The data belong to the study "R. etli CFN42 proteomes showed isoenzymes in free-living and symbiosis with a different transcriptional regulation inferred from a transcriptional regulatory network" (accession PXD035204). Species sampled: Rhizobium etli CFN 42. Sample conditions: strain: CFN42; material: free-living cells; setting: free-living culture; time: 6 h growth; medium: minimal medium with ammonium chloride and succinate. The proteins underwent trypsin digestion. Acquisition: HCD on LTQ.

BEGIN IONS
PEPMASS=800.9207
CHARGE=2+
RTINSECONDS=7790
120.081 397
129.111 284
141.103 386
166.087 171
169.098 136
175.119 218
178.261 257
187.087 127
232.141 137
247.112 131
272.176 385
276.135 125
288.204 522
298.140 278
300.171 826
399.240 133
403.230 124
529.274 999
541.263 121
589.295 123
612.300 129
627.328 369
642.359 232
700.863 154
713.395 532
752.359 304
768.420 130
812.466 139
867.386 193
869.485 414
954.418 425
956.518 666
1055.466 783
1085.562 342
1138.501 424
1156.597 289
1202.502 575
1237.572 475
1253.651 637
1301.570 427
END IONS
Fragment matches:
175.119,y1
232.141,y2
529.274,y5
642.359,y6
713.395,y7
812.466,y8
869.485,y9
956.518,y10
1085.562,y11
1156.597,y12
1253.651,y13
627.328,y13²⁺
700.863,y14²⁺
141.103,int(PA-CO)
169.098,int(PA)
298.140,int(PAE)
541.263,int(PAESGV)
120.081,immonium F
Call: LSFPAESGVAIPAEGR (confidence 0.99)
Modified residues: none | Chemical formula: C71H113N19O23 | Calculated mass: 1599.8257 Da | Precursor mass error: +0.7 ppm | Matched intensity: 48% | Organism: Rhizobium etli
Likely co-fragmented peptide: LWVM[Oxidation]TSDYADDLR [z=2] - y2 288.204, b2 300.171, b3 399.240, y3 403.230, y5 589.295, y6 752.359, y7 867.386, y8 954.418, y9 1055.466, y10 1202.502, y11 1301.570